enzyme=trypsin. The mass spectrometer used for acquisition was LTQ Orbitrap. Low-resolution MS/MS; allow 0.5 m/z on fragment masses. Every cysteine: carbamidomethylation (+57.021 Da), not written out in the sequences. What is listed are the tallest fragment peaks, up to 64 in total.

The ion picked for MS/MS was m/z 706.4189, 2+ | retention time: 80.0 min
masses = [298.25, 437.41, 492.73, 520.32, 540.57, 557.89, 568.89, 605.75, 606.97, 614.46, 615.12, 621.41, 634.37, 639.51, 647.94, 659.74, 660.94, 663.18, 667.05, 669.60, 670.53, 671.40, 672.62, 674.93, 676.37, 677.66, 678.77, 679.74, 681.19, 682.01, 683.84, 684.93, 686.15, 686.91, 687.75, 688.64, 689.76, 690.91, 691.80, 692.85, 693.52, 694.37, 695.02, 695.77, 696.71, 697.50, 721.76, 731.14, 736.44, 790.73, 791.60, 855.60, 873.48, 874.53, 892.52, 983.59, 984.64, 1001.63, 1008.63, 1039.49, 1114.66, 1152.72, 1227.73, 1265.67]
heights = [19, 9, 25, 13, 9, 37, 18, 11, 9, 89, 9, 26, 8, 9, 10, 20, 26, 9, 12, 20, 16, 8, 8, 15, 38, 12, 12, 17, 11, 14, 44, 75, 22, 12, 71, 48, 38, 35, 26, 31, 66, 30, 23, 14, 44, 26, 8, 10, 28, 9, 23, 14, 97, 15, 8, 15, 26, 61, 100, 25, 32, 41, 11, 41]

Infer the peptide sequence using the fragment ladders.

The uncharged mass of the precursor at m/z 706.4189 (2+) is 1410.823 Da.

y ions, from the C-terminus, starting at water plus a proton (19.018):
y(n) 520.32: +501.30 = residues not identified by this step
y(n) 621.41: +101.09 = T
y(n) 736.44: +115.03 = D
y(n) 873.48: +137.04 = H
y(n) 1001.63: +128.15 = K/Q
y(n) 1114.66: +113.03 = L/I
y(n) 1227.73: +113.07 = L/I
Taking the last y ion from MH+ leaves 184.10 = a gap (could be A + L/I, or P + S, in either order)

Beginning at a proton (1.007), read the b ions from the N-terminus:
b(n) 298.25: +297.24 = a gap (could be C(+57.02) + H, in either order)
b(n) 676.37: +378.12 = residues not identified by this step
b(n) 791.60: +115.23 = D
b(n) 892.52: +100.92 = T
b(n) 1039.49: +146.97 = F
b(n) 1152.72: +113.23 = L/I
b(n) 1265.67: +112.95 = L/I
Spacing between the final b ion and MH+ minus water: 128.15 = K/Q

From these steps alone: [184.10]LL(K/Q)HDTFLL(K/Q). Any L could be I.

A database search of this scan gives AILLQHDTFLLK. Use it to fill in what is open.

Gap 184.10 -> AI (184.121)
Peptide mass: 1410.823 Da (calculated).

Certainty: high, 99%
Peak identities: b3 at 298.25 | y7++ at 437.41 | y4 at 520.32 | y9++ at 557.89 | y10++ at 614.46 | y5 at 621.41 | b6 at 676.37 | y6 at 736.44 | b7 at 791.60 | y7 at 873.48 | b8 at 892.52 | y8-H2O at 983.59 | y8 at 1001.63 | b9 at 1039.49 | y9 at 1114.66 | b10 at 1152.72 | y10 at 1227.73 | b11 at 1265.67